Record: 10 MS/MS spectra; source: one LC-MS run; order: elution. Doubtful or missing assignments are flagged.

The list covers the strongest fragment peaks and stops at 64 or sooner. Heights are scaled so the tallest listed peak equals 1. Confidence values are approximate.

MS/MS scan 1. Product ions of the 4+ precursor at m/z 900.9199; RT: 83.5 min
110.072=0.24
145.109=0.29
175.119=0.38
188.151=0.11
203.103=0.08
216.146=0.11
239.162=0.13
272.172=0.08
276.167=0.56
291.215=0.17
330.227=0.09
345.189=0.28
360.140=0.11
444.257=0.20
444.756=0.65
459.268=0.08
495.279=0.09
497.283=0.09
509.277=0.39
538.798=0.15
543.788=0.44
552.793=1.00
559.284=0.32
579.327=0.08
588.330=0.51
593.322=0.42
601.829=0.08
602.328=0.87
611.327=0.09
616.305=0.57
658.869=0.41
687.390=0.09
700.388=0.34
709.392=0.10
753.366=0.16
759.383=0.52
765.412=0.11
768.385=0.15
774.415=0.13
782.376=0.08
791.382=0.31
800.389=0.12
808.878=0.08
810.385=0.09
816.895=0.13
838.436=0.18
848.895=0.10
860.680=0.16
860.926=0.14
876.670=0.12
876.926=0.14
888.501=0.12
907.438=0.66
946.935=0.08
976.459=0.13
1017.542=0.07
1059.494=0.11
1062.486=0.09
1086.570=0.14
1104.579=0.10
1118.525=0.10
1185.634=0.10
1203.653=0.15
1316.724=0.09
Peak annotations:
m/z 175.119: y1 +R
m/z 276.167: y2 +T
m/z 559.284: y5 +PGE
m/z 616.305: y6 +G
m/z 753.366: y7 +H
m/z 810.385: y8 +G
m/z 907.438: y9 +P
m/z 216.146: b1 +(+144.10)-A
m/z 345.189: b2 +E
m/z 444.257: b3 +V
m/z 888.501: b6 +GK(+144.10)D
m/z 444.756: b6++
m/z 1017.542: b7 +E
m/z 509.277: b7++
m/z 1104.579: b8 +S
m/z 552.793: b8++
m/z 1203.653: b9 +V
m/z 602.328: b9++
m/z 1316.724: b10 +I
m/z 658.869: b10++
m/z 709.392: b11++ +T
m/z 838.436: b13++ +EE
m/z 976.459: y10-H3PO4
m/z 791.382: y14-H3PO4++
m/z 848.895: y15-H3PO4++
m/z 1086.570: b8-H2O
m/z 543.788: b8-H2O++
m/z 1185.634: b9-H2O
m/z 593.322: b9-H2O++
m/z 700.388: b11-H2O++
m/z 188.151: a1
m/z 330.227: int. GK(+144.10)
m/z 360.140: int. TEE
m/z 459.268: int. GK(+144.10)E
m/z 110.072: imm H
m/z 145.109: whole tag
Shortlist:
1. (+144.10)-AEVGK(+144.10)DESVITEEMN(+0.98)GK(+144.10)EM(+15.99)S(+79.97)PGHGPGETR - 85%
Backbone bonds with an ion: 17 of 28; Protein match: Band 4.1-like protein 2 (Epb41l2, O70318); Neutral mass: 3599.650 Da

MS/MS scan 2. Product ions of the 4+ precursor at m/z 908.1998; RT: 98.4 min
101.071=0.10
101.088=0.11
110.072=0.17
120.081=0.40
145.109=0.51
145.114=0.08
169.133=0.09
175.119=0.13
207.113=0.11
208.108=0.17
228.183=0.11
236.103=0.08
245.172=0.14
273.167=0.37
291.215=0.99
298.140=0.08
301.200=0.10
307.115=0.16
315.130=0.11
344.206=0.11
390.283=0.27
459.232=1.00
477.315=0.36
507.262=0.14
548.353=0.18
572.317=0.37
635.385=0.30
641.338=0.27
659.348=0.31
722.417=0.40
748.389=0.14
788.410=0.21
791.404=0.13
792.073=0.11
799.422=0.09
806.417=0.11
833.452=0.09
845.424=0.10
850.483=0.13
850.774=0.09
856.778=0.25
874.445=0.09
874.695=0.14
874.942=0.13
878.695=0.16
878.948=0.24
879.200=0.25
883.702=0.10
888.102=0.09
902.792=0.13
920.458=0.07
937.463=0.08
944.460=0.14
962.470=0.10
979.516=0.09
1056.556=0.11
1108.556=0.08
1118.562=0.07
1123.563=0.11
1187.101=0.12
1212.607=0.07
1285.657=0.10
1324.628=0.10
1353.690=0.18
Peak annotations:
m/z 291.215: y1 +K(+144.10)
m/z 390.283: y2 +V
m/z 477.315: y3 +S
m/z 548.353: y4 +A
m/z 635.385: y5 +S
m/z 722.417: y6 +S
m/z 850.483: y7 +Q
m/z 979.516: y8 +E
m/z 1108.556: y9 +E
m/z 1324.628: y11 +SE
m/z 920.458: y14++ +NEK(+144.10)
m/z 1056.556: y15++ +K(+144.10)
m/z 748.389: y16+++ +M
m/z 791.404: y17+++ +E
m/z 856.778: y19+++ +PV
m/z 273.167: b1 +(+144.10)-Q
m/z 344.206: b2 +A
m/z 459.232: b3 +D
m/z 572.317: b4 +L
m/z 659.348: b5 +S
m/z 806.417: b6 +F
m/z 833.452: y7-NH3
m/z 641.338: b5-H2O
m/z 788.410: b6-H2O
m/z 962.470: b8-H3PO4
m/z 245.172: a1
m/z 101.071: imm Q
m/z 120.081: imm F
m/z 145.109: whole tag
Shortlist:
1. (+144.10)-QADLSFSS(+79.97)PVEMK(+144.10)NEK(+144.10)SEEEQSSASVK(+144.10) with an M+2 precursor - 75%
2. (+144.10)-QADLSFS(+79.97)SPVEMK(+144.10)NEK(+144.10)SEEEQSSASVK(+144.10) with an M+2 precursor - 20%
Protein match: Heterogeneous nuclear ribonucleoproteins C1/C2 (Hnrnpc, Q9Z204); Neutral mass: 3628.770 Da (M+2 peak)

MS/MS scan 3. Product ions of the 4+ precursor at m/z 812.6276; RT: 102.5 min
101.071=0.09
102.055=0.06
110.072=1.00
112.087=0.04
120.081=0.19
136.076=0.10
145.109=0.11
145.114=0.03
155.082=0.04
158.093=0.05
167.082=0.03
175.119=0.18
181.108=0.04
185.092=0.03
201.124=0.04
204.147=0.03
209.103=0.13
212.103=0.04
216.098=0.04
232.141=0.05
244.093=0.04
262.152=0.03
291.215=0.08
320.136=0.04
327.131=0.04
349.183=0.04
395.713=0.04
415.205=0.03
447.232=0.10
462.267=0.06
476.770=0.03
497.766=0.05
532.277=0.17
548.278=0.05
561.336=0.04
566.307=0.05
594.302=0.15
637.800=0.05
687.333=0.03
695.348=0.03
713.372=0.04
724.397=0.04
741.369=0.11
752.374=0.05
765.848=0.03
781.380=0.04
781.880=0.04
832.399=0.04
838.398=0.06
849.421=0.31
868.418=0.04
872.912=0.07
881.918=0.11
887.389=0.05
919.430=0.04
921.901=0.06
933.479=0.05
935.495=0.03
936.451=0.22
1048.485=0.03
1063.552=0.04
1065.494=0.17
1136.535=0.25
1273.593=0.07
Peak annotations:
m/z 175.119: y1 +R
m/z 262.152: y2 +S
m/z 548.278: y5 +SQA
m/z 695.348: y6 +F
m/z 752.374: y7 +G
m/z 849.421: y8 +P
m/z 936.451: y9 +S
m/z 1065.494: y10 +E
m/z 1136.535: y11 +A
m/z 1273.593: y12 +H
m/z 232.141: b1 +(+144.10)-S
m/z 447.232: b3 +SQ
m/z 594.302: b4 +F
m/z 741.369: b5 +F
m/z 497.766: b7++ +PR
m/z 765.848: b12++
m/z 887.389: b14++ +EN
m/z 158.093: y1-NH3
m/z 832.399: y8-NH3
m/z 919.430: y9-NH3
m/z 1063.552: b8-H3PO4
m/z 532.277: b8-H3PO4++
m/z 781.380: b13-H3PO4++
m/z 838.398: b14-H3PO4++
m/z 881.918: b15-H3PO4++
m/z 921.901: b15-H2O++
m/z 204.147: a1
m/z 566.307: a4
m/z 713.372: a5
m/z 155.082: int. PG
m/z 167.082: int. PS-H2O
m/z 181.108: int. HA-CO
m/z 185.092: int. PS
m/z 201.124: int. SL
m/z 209.103: int. HA
m/z 216.098: int. SQ
m/z 244.093: int. NE
m/z 101.071: imm Q
m/z 102.055: imm E
m/z 110.072: imm H
m/z 112.087: imm R-NH3
m/z 120.081: imm F
m/z 145.109: whole tag
m/z 781.880: b13-H3PO4++ iso1
Shortlist:
1. (+144.10)-SSQFFPRS(+79.97)PSANENSLHAESPGFSQASR with an M+1 precursor - 98%
Backbone bonds with an ion: 17 of 27; Protein match: F-BAR and double SH3 domains protein 2 (Fchsd2, Q3USJ8); Neutral mass: 3246.481 Da (M+1 peak)

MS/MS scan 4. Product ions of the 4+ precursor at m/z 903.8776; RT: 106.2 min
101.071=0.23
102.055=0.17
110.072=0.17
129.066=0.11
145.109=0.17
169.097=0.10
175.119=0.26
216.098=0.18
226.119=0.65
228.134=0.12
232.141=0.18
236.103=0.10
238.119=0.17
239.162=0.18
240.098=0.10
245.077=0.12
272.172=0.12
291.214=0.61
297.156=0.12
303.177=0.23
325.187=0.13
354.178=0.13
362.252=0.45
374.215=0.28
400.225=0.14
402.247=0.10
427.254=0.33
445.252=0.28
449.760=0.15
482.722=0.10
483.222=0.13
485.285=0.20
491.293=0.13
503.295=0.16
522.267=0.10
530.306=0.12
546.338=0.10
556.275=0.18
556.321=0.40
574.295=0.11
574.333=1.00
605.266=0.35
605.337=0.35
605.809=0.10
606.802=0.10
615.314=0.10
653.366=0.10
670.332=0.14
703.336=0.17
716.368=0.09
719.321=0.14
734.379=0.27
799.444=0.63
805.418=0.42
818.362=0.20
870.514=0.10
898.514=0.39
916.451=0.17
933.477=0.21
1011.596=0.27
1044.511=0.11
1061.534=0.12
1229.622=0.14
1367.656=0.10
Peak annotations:
m/z 175.119: y1 +R
m/z 232.141: y2 +G
m/z 303.177: y3 +A
m/z 374.215: y4 +A
m/z 445.252: y5 +A
m/z 574.295: y6 +E
m/z 703.336: y7 +E
m/z 818.362: y8 +D
m/z 482.722: b8++
m/z 605.266: b10++ +MN
m/z 719.321: b12++ +VE
m/z 427.254: b3-H3PO4
m/z 605.809: b11-H3PO4++
m/z 670.332: b12-H3PO4++
m/z 354.178: int. PQQ
m/z 483.222: int. PQQE
m/z 101.071: imm Q
m/z 102.055: imm E
m/z 145.109: whole tag
Shortlist:
1. (+144.10)-RGS(+79.97)PGGVEMNVELPQQEGDDDDDEDEEAAAGR with an M+1 precursor - 85%
Backbone bonds with an ion: 11 of 31; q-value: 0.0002; Protein match: BLOC-1-related complex subunit 6 (Borcs6, Q9D6W8); Neutral mass: 3611.481 Da (M+1 peak)

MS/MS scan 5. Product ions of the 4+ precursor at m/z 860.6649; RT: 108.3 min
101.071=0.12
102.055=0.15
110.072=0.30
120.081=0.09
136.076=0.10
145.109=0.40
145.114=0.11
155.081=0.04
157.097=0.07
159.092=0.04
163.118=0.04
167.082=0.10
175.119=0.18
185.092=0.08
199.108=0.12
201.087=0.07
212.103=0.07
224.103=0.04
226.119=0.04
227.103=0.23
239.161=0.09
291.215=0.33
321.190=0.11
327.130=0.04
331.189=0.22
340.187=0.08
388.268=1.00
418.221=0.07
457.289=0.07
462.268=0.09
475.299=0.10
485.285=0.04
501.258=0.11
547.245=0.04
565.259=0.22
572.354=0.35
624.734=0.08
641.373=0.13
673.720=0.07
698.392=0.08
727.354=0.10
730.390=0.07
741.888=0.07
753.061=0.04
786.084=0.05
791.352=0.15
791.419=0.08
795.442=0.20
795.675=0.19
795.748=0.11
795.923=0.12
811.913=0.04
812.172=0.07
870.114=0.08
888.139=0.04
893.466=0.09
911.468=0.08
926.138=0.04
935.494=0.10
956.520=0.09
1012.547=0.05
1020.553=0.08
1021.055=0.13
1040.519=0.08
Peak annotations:
m/z 291.215: y1 +K(+144.10)
m/z 388.268: y2 +P
m/z 475.299: y3 +S
m/z 572.354: y4 +P
m/z 331.189: b1 +(+144.10)-W
m/z 418.221: b2 +S
m/z 565.259: b3 +M(+15.99)
m/z 791.352: b5 +PE
m/z 457.289: y3-H2O
m/z 641.373: y5-H3PO4
m/z 321.190: y5-H3PO4++
m/z 698.392: y6-H3PO4
m/z 795.442: y7-H3PO4
m/z 501.258: b3-CH4SO
m/z 547.245: b3-H2O
m/z 727.354: b5-CH4SO
m/z 1040.519: b8-CH4SO
m/z 340.187: int. PEL
m/z 101.071: imm Q
m/z 102.055: imm E
m/z 159.092: imm W
m/z 145.109: whole tag
Shortlist:
1. (+144.10)-WSM(+15.99)PELAEVEENK(+144.10)K(+144.10)MS(+79.97)QPGS(+79.97)PSPK(+144.10) with an M+1 precursor - 80%
2. (+144.10)-WSM(+15.99)PELAEVEEN(+0.98)K(+144.10)K(+144.10)MS(+79.97)QPGS(+79.97)PSPK(+144.10) - 5%
Protein match: Chromodomain-helicase-DNA-binding protein 4 (Chd4, Q6PDQ2); Neutral mass: 3438.630 Da (M+1 peak)

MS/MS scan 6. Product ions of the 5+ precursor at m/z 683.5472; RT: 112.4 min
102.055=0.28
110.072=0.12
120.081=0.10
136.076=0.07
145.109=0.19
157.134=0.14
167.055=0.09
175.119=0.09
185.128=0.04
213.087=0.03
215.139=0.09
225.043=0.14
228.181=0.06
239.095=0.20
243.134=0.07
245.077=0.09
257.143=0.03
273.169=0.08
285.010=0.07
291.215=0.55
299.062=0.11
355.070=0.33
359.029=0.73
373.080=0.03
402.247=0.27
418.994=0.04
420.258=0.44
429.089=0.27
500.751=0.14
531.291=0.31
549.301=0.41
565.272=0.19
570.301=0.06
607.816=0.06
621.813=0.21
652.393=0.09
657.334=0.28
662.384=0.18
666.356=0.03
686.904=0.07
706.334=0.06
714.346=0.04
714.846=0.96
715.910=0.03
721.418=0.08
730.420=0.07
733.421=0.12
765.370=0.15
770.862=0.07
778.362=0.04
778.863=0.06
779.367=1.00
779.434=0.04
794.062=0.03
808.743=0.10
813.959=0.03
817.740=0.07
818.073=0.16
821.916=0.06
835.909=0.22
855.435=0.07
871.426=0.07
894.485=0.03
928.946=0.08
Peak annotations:
m/z 291.215: y1 +K(+144.10)
m/z 420.258: y2 +E
m/z 549.301: y3 +E
m/z 662.384: y4 +L
m/z 733.421: y5 +A
m/z 652.393: y10++
m/z 273.169: b1 +(+144.10)-Q
m/z 500.751: b7++
m/z 565.272: b8++ +E
m/z 621.813: b9++ +L
m/z 657.334: b10++ +A
m/z 714.846: b11++ +D
m/z 779.367: b12++ +E
m/z 835.909: b13++ +I
m/z 871.426: b14++ +A
m/z 402.247: y2-H2O
m/z 531.291: y3-H2O
m/z 686.904: y11-H3PO4++
m/z 730.420: y12-H3PO4++
m/z 706.334: b11-NH3++
m/z 157.134: int. LA-CO
m/z 185.128: int. LA
m/z 215.139: int. EL-CO
m/z 243.134: int. EL
m/z 245.077: int. DE
m/z 102.055: imm E
m/z 145.109: whole tag
Shortlist:
1. (+144.10)-QAQQERDELADEIANSS(+79.97)GK(+144.10)GALALEEK(+144.10) with an M+1 precursor - 80%
2. (+144.10)-QAQQERDELADEIANS(+79.97)SGK(+144.10)GALALEEK(+144.10) with an M+1 precursor - 15%
3. (+144.10)-QAQQERDELADEIAN(+0.98)S(+79.97)SGK(+144.10)GALALEEK(+144.10) - 5%
Protein match: Myosin-9 (Myh9, Q8VDD5); Neutral mass: 3412.700 Da (M+1 peak)

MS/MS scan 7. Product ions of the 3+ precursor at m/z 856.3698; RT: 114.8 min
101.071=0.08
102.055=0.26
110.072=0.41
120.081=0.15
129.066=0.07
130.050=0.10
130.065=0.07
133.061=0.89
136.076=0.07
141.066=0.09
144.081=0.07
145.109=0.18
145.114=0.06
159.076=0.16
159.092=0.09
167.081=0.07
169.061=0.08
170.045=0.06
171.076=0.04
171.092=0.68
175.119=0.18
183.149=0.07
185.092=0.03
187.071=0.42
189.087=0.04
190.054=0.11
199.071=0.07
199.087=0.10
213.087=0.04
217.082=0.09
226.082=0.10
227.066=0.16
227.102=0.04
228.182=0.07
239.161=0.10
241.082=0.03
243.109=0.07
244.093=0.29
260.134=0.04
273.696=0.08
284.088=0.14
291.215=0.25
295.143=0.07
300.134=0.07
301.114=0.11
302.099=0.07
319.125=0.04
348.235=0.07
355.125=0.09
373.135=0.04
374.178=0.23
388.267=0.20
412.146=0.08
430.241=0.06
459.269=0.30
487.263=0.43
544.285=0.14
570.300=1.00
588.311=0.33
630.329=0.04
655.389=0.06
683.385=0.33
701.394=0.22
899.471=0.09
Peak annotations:
m/z 291.215: y1 +K(+144.10)
m/z 260.134: b1 +(+144.10)-D
m/z 374.178: b2 +N
m/z 487.263: b3 +L
m/z 588.311: b4 +T
m/z 701.394: b5 +L
m/z 570.300: b4-H2O
m/z 683.385: b5-H2O
m/z 459.269: a3
m/z 284.088: int. DGE-H2O
m/z 301.114: int. QGD
m/z 302.099: int. DGE
m/z 101.071: imm Q
m/z 102.055: imm E
m/z 159.092: imm W
m/z 145.109: whole tag
Shortlist:
1. (+144.10)-DNLTLWT(+79.97)SDM(+15.99)QGDGEEQNK(+144.10) with an M+2 precursor - 10%
2. (+144.10)-DNLTLWT(+79.97)SDM(+15.99)QGDGEEQN(+0.98)K(+144.10) with an M+1 precursor - 10%
3. (+144.10)-DNLTLWTS(+79.97)DM(+15.99)QGDGEEQNK(+144.10) with an M+2 precursor - 5%
4. (+144.10)-DNLTLWT(+79.97)SDM(+15.99)Q(+0.98)GDGEEQNK(+144.10) with an M+1 precursor - 5%
Neutral mass: 2566.088 Da (M+2 peak)

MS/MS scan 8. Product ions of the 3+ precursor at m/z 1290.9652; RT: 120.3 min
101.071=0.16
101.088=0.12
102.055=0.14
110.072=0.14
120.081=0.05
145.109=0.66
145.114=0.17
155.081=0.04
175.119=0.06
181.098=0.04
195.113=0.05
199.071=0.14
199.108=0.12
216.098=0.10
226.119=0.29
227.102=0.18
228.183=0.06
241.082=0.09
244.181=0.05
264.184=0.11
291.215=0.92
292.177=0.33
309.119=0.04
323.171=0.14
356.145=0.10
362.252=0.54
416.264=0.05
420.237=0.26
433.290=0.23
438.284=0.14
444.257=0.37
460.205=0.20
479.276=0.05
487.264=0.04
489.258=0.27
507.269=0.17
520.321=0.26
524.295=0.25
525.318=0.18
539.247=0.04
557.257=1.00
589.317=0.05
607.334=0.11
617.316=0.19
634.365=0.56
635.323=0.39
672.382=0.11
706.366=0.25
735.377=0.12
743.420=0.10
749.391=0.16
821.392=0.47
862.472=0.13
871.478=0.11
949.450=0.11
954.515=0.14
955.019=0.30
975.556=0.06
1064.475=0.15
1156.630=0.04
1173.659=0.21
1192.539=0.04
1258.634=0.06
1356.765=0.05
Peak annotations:
m/z 291.215: y1 +K(+144.10)
m/z 362.252: y2 +A
m/z 433.290: y3 +A
m/z 520.321: y4 +S
m/z 634.365: y5 +N
m/z 749.391: y6 +D
m/z 862.472: y7 +L
m/z 975.556: y8 +L
m/z 1173.659: y10 +PT
m/z 292.177: b1 +(+144.10)-F
m/z 420.237: b2 +Q
m/z 507.269: b3 +S
m/z 635.323: b4 +Q
m/z 706.366: b5 +A
m/z 821.392: b6 +D
m/z 949.450: b7 +Q
m/z 1064.475: b8 +D
m/z 1192.539: b9 +Q
m/z 416.264: y3-NH3
m/z 1156.630: y10-NH3
m/z 954.515: y17-H3PO4++
m/z 489.258: b3-H2O
m/z 617.316: b4-H2O
m/z 264.184: a1
m/z 479.276: a3
m/z 607.334: a4
m/z 181.098: int. PT-H2O
m/z 195.113: int. PP
m/z 199.108: int. PT
m/z 216.098: int. QS
m/z 101.071: imm Q
m/z 120.081: imm F
m/z 145.109: whole tag
m/z 955.019: y17-H3PO4++ iso1
Shortlist:
1. (+144.10)-FQSQADQDQQASGLQSPPSRDLS(+79.97)PTLLDNSAAK(+144.10) with an M+2 precursor - 70%
2. (+144.10)-FQSQADQDQQASGLQSPPS(+79.97)RDLSPTLLDNSAAK(+144.10) with an M+2 precursor - 15%
3. (+144.10)-FQSQADQDQQASGLQS(+79.97)PPSRDLSPTLLDNSAAK(+144.10) with an M+2 precursor - 10%
Protein match: CTTNBP2 N-terminal-like protein (Cttnbp2nl, Q99LJ0); Neutral mass: 3869.874 Da (M+2 peak)

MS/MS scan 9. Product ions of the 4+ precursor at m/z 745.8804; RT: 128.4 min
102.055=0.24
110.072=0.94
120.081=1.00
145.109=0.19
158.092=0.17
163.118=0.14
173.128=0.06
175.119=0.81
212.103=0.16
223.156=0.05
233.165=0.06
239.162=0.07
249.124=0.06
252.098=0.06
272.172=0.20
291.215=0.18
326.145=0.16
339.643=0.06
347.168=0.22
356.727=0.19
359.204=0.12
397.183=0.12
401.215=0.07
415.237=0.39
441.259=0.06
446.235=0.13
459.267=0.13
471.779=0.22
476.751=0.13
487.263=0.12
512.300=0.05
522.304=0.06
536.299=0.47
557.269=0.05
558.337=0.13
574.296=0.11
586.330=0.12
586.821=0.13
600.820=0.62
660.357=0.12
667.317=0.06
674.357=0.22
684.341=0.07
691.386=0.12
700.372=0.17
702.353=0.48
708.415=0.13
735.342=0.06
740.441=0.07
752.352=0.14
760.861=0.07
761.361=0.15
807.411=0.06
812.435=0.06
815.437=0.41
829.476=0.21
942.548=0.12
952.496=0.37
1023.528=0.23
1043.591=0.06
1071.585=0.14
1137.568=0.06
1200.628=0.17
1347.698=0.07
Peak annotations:
m/z 175.119: y1 +R
m/z 347.168: y3 +GD
m/z 446.235: y4 +V
m/z 574.296: y5 +Q
m/z 702.353: y6 +Q
m/z 815.437: y7 +I
m/z 952.496: y8 +H
m/z 476.751: y8++
m/z 1023.528: y9 +A
m/z 1137.568: y10 +N
m/z 760.861: y14++
m/z 415.237: b6++
m/z 942.548: b7 +L
m/z 471.779: b7++
m/z 1071.585: b8 +E
m/z 536.299: b8++
m/z 1200.628: b9 +E
m/z 600.820: b9++
m/z 1347.698: b10 +F
m/z 674.357: b10++
m/z 158.092: y1-NH3
m/z 557.269: y5-NH3
m/z 684.341: y6-H2O
m/z 752.352: y14-NH3++
m/z 812.435: b6-NH3
m/z 1043.591: a8
m/z 212.103: int. PN
m/z 326.145: int. PNN
m/z 397.183: int. PNNA
m/z 102.055: imm E
m/z 110.072: imm H
m/z 120.081: imm F
m/z 145.109: whole tag
Shortlist:
1. (+144.10)-TNRLAELEEFIN(+0.98)GPNNAHIQQVGDR - 75%
2. (+144.10)-TNRLAELEEFINGPN(+0.98)NAHIQQVGDR - 10%
Neutral mass: 2979.492 Da

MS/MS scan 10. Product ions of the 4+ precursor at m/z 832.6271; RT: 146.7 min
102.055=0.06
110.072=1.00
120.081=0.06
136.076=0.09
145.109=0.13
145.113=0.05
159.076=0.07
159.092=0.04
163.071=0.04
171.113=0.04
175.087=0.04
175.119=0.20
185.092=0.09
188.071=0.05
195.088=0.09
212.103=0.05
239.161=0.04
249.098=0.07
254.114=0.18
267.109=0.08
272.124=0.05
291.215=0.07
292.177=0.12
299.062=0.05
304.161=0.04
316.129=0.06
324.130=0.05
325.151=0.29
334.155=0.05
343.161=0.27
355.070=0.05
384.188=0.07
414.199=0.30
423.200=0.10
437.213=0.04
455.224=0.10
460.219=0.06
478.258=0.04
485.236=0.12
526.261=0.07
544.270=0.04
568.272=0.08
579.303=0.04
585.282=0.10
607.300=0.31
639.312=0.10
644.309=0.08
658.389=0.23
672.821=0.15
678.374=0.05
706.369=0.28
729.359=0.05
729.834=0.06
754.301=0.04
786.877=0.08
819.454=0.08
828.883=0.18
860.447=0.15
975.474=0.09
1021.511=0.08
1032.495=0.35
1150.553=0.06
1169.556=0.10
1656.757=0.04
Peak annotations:
m/z 175.119: y1 +R
m/z 304.161: y2 +E
m/z 658.389: y5 +LQL
m/z 860.447: y7 +SD
m/z 975.474: y8 +D
m/z 1032.495: y9 +G
m/z 1169.556: y10 +H
m/z 585.282: y10++
m/z 292.177: b1 +(+144.10)-F
m/z 478.258: b2 +W
m/z 607.300: b3 +E
m/z 706.369: b4 +V
m/z 819.454: b5 +I
m/z 1021.511: b7 +SD
m/z 1150.553: b8 +E
m/z 644.309: b9++ +H
m/z 672.821: b10++ +G
m/z 729.359: b11++ +I
m/z 786.877: b12++ +D
m/z 729.834: y13-H3PO4++
m/z 1656.757: y15-H3PO4
m/z 828.883: y15-H3PO4++
m/z 579.303: a3
m/z 678.374: a4
m/z 159.076: int. TG
m/z 171.113: int. GI
m/z 195.088: int. HG
m/z 249.098: int. EH-H2O
m/z 267.109: int. EH
m/z 316.129: int. WE
m/z 324.130: int. EHG
m/z 423.200: int. HGID
m/z 437.213: int. EHGI
m/z 102.055: imm E
m/z 110.072: imm H
m/z 120.081: imm F
m/z 136.076: imm Y
m/z 159.092: imm W
m/z 145.109: whole tag
Shortlist:
1. (+144.10)-FWEVISDEHGIDPTGS(+79.97)YHGDSDLQLER with an M+1 precursor - 95%
2. (+144.10)-FWEVISDEHGIDPT(+79.97)GSYHGDSDLQLER with an M+1 precursor - 5%
Backbone bonds with an ion: 18 of 26; Neutral mass: 3326.479 Da (M+1 peak)

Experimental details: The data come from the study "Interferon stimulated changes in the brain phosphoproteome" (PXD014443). The origin of the sample is Mus musculus. The sample: material: primary astrocytes; extract: singly phosphorylated peptides; fraction: 2. Peptides were produced with trypsin as the protease. These spectra were measured on Q Exactive.